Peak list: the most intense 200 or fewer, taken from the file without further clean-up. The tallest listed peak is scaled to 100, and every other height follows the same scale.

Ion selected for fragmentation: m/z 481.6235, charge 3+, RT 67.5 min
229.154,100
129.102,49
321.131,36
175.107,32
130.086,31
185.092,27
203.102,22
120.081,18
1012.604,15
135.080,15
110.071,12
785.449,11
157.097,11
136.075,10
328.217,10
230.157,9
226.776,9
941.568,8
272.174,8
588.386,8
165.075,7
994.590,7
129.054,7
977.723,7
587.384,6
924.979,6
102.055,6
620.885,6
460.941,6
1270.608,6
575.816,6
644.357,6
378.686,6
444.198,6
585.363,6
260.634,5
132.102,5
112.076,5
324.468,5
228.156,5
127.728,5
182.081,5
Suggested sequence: TTAGGTKGTVIKVPL - 90%
Formula: C64H115N17O20; Calculated monoisotopic mass: 1441.8504 Da; Precursor error: -1.2 ppm; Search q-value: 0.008; Protein: Unconventional myosin-VI (MYO6, Q9UM54); Location: 397-411; Protein's organism: Homo sapiens; Neutral mass: 1441.849 Da; Order taken from the database: G4-K12
Assignments:
y1	132.102
y2	229.154
y3	328.217
y12(2+)	585.363
y13(2+)	620.885
b2	203.102
b2-H2O	185.092
a2	175.107
y2 13C	230.157

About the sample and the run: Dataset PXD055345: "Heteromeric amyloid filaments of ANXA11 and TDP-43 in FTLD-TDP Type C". Taxonomy: Homo sapiens. Proteins were cut into peptides with chymotrypsin. Run on Q Exactive Plus, fragmented with HCD.